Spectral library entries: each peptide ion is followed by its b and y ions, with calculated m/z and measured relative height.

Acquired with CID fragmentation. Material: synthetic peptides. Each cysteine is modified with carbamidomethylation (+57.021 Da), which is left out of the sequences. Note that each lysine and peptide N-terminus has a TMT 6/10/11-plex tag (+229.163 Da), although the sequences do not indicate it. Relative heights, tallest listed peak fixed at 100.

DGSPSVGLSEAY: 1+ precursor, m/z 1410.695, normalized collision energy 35
402.219 2 b2
489.251 25 b3
586.303 3 b4
639.298 1 y6
673.335 35 b5
738.367 1 y7
772.404 50 b6
829.425 49 b7
922.452 26 y9
942.509 56 b8
1009.484 1 y10
1029.541 33 b9
1066.505 8 y11
1158.584 100 b10
1229.621 90 b11

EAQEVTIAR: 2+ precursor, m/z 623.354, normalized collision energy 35
175.119 2 y1
230.648 12 y4²⁺
246.156 3 y2
344.703 3 y6²⁺
359.240 31 y3
430.250 16 b2
444.251 19 y8²⁺
460.288 8 y4
558.308 24 b3
559.356 55 y5
687.351 69 b4
688.399 15 y6
786.419 34 b5
816.457 19 y7
887.467 100 b6
1000.551 19 b7
1071.588 37 b8

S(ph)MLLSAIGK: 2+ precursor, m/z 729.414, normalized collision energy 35
376.276 18 y1
397.169 21 b1
433.297 75 y2
528.209 5 b2
546.381 43 y3
617.418 48 y4
641.293 50 b3
704.450 100 y5
754.377 53 b4
817.534 64 y6
841.409 5 b5
912.446 6 b6
930.619 28 y7
1025.530 33 b7
1061.659 49 y8
1082.552 8 b8

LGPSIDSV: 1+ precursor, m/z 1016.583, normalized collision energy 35
343.254 6 b1
400.276 6 b2
584.361 7 b4
617.314 2 y6
674.336 7 y7
697.445 12 b5
812.472 100 b6
899.504 27 b7

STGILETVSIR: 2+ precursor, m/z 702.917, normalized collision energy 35
288.203 6 y2
317.202 15 b1
375.235 6 y3
418.250 11 b2
474.303 10 y4
475.271 27 b3
494.295 2 y9²⁺
575.351 96 y5
588.355 75 b4
817.478 29 y7
830.482 100 b6
930.562 12 y8
931.530 33 b7
987.583 33 y9
1030.598 14 b8
1088.631 33 y10
1117.630 25 b9
1230.714 14 b10

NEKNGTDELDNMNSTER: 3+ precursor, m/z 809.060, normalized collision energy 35
304.162 2 y2
344.213 1 b1
415.760 4 b3²⁺
426.187 2 y7²⁺
473.256 11 b2
492.241 3 y4
501.293 4 b5²⁺
551.816 5 b6²⁺
604.764 1 y10²⁺
606.284 2 y5
609.330 61 b7²⁺
662.278 3 y11²⁺
673.851 24 b8²⁺
712.802 7 y12²⁺
730.393 10 b9²⁺
737.325 8 y6
741.312 3 y13²⁺
787.907 100 b10²⁺
798.334 10 y14²⁺
830.514 7 b3
844.928 7 b11²⁺
851.368 25 y7
910.448 6 b12²⁺
944.557 28 b4
966.395 8 y8
967.470 6 b13²⁺
976.963 9 y15²⁺
1010.986 6 b14²⁺
1041.484 3 y16²⁺
1061.510 3 b15²⁺
1079.479 5 y9
1102.626 5 b6
1126.031 23 b16²⁺
1208.521 11 y10
1217.653 4 b7
1323.548 2 y11
1346.695 1 b8
1459.779 6 b9
1481.617 4 y13

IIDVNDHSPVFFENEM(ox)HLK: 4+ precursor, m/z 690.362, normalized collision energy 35
313.713 4 y3²⁺
343.254 1 b1
376.276 16 y1
387.231 5 y4²⁺
456.338 1 b2
489.360 15 y2
508.773 6 y6²⁺
518.785 22 b7²⁺
545.952 3 y11³⁺
562.301 41 b8²⁺
571.365 26 b3
573.295 2 y7²⁺
574.962 2 y12³⁺
620.649 5 y13³⁺
626.419 10 y3
646.829 4 y8²⁺
658.991 2 y14³⁺
660.361 3 b10²⁺
670.434 53 b4
697.005 2 y15³⁺
720.363 8 y9²⁺
730.028 47 y16³⁺
733.896 5 b11²⁺
757.363 11 b17³⁺
768.370 1 y17³⁺
769.897 2 y10²⁺
773.454 3 y4
784.477 5 b5
795.058 8 b18³⁺
807.430 3 b12²⁺
818.424 100 y11²⁺
861.940 29 y12²⁺
871.951 10 b13²⁺
899.504 23 b6
902.497 1 y5
928.973 4 b14²⁺
930.469 2 y13²⁺
993.494 9 b15²⁺
1016.540 2 y6
1036.562 3 b7
1067.012 5 b16²⁺
1123.594 2 b8

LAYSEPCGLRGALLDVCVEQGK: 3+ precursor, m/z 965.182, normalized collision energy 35
343.254 8 b1
376.276 9 y1
414.291 13 b2
433.297 12 y2
475.252 1 y6²⁺
561.356 16 y3
577.355 14 b3
638.842 1 y9²⁺
664.387 8 b4
688.863 9 b10²⁺
690.398 21 y4
717.374 2 b11²⁺
730.903 1 y11²⁺
752.893 3 b12²⁺
759.413 1 y12²⁺
789.467 7 y5
793.429 48 b5
809.435 11 b13²⁺
837.464 4 y13²⁺
865.977 8 b14²⁺
890.482 8 b6
894.006 1 y14²⁺
922.517 13 y15²⁺
923.490 100 b15²⁺
949.497 17 y6
973.024 4 b16²⁺
1002.532 3 y16²⁺
1048.566 75 y7
1050.513 54 b7
1051.058 53 y17²⁺
1053.040 24 b17²⁺
1102.574 9 b18²⁺
1107.534 2 b8
1115.580 7 y18²⁺
1159.096 25 y19²⁺
1163.593 11 y8
1167.095 27 b19²⁺
1220.618 4 b9
1231.125 14 b20²⁺
1240.627 26 y20²⁺
1259.635 6 b21²⁺
1276.677 50 y9
1389.761 4 y10
1433.741 1 b11
1460.798 3 y11
1504.778 3 b12
1517.819 8 y12
1617.862 2 b13
1845.973 4 b15
1945.042 1 b16

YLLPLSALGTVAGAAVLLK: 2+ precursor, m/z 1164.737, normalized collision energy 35
376.276 14 y1
393.234 17 b1
489.360 14 y2
506.318 45 b2
586.384 3 y10²⁺
602.444 24 y3
614.895 7 y11²⁺
619.402 38 b3
701.512 10 y4
772.549 7 y5
829.539 10 b5
900.608 28 y7
912.082 7 y17²⁺
916.570 14 b6
971.645 52 y8
987.608 48 b7
1070.714 14 y9
1100.692 76 b8
1171.761 3 y10
1228.783 45 y11
1258.761 14 b10
1341.867 31 y12
1357.829 10 b11
1412.904 14 y13
1428.866 21 b12
1499.936 17 y14
1627.962 3 b15
1710.073 100 y16
1823.157 21 y17
1840.115 7 b17

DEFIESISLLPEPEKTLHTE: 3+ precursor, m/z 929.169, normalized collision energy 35
345.197 6 b1
386.167 4 y3
474.240 5 b2
479.282 1 y6²⁺
499.251 1 y4
592.330 23 y8²⁺
600.299 2 y5
621.308 14 b3
656.851 3 y9²⁺
705.377 68 y10²⁺
734.392 28 b4
761.919 16 y11²⁺
818.461 9 y12²⁺
861.977 12 y13²⁺
863.435 42 b5
950.467 15 b6
957.557 4 y6
962.035 3 y15²⁺
1026.557 3 y16²⁺
1063.551 8 b7
1083.099 2 y17²⁺
1086.599 3 y7
1093.604 6 b15²⁺
1144.127 3 b16²⁺
1150.583 11 b8
1156.633 2 y18²⁺
1183.652 26 y8
1200.669 9 b17²⁺
1221.154 3 y19²⁺
1263.667 13 b9
1269.199 4 b18²⁺
1312.695 3 y9
1376.751 34 b10
1409.747 100 y10
1522.831 6 y11
1602.846 2 b12
1699.899 4 b13

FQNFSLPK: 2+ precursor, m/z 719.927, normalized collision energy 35
376.276 23 y1
377.239 26 b1
473.328 100 y2
505.297 17 b2
531.811 92 y7²⁺
586.413 13 y3
619.340 21 b3
673.445 25 y4
766.409 21 b4
820.513 15 y5
853.441 34 b5
934.556 15 y6
966.525 53 b6
1062.615 23 y7
1063.577 9 b7